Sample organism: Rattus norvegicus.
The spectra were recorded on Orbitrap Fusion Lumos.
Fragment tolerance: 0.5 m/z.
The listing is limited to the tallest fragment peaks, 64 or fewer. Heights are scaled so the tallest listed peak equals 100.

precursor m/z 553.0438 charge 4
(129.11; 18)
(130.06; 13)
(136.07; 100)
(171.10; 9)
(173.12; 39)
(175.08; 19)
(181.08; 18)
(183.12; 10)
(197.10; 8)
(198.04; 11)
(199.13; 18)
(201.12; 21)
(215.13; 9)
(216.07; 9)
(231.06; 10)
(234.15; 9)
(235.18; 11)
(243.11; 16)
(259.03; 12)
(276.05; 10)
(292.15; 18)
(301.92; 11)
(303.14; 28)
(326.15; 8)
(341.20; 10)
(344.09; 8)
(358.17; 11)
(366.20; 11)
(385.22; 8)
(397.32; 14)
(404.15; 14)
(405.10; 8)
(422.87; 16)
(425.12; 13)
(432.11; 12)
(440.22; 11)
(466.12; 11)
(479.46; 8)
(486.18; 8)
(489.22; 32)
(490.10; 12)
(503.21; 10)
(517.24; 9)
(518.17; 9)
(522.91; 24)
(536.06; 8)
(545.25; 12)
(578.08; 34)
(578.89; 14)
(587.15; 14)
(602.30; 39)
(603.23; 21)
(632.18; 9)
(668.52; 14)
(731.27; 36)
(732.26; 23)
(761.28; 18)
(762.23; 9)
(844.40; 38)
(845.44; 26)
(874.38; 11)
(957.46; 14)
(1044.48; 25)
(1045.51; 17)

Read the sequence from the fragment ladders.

The uncharged mass of the precursor at m/z 553.0438 (4+) is 2208.146 Da.

Reading the y ions from the C-terminus, with water plus a proton (19.018) as the start:
y1 175.08: +156.06 = R
y2 303.14: +128.06 = K/Q
y3 432.11: +128.97 = E
y4 489.22: +57.11 = G
y5 602.30: +113.08 = L/I
y6 731.27: +128.97 = E
y7 844.40: +113.13 = L/I
y8 957.46: +113.06 = L/I
y9 1044.48: +87.02 = S
From the last y ion to the intact peptide (MH+): 1164.67 = an unassigned stretch

b series (read from the N-terminus; start 1.007, a proton):
b2 276.05: +275.04 = perhaps F + K/Q, or K/Q + M(+15.99) (order unknown)
b3 404.15: +128.10 = K/Q
b4 503.21: +99.06 = V
b5 632.18: +128.97 = E
b6 761.28: +129.10 = E
b7 874.38: +113.10 = L/I

Across the two ladders, b 874.38 to the complement of y 1044.48: 291.30 = perhaps K/Q + Y (order unknown)

Putting the steps together: {275.04}(K/Q)VEEL{291.30}SLLELGE(K/Q)R. This is not a full sequence. L stands for leucine or isoleucine, which have the same mass.

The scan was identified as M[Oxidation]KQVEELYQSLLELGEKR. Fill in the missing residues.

M[Oxidation]K accounts for the 275.04 gap (calc. 275.130).
YQ accounts for the 291.30 gap (calc. 291.122).
Whole peptide: calculated 2208.146 Da, measured 2208.146.

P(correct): 99%
Interpreted peaks:
136.07  imm. Y
175.08  y1+
259.03  b2-NH3+
276.05  b2+
303.14  y2+
366.20  y6++
404.15  b3+
422.87  y7++
432.11  y3+
479.46  y8++
486.18  b4-NH3+
489.22  y4+
490.10  y4+ isotope
503.21  b4+
522.91  y9++
602.30  y5+
632.18  b5+
668.52  y11++
731.27  y6+
761.28  b6+
762.23  b6+ isotope
844.40  y7+
845.44  y7+ isotope
874.38  b7+
957.46  y8+
1044.48  y9+
1045.51  y9+ isotope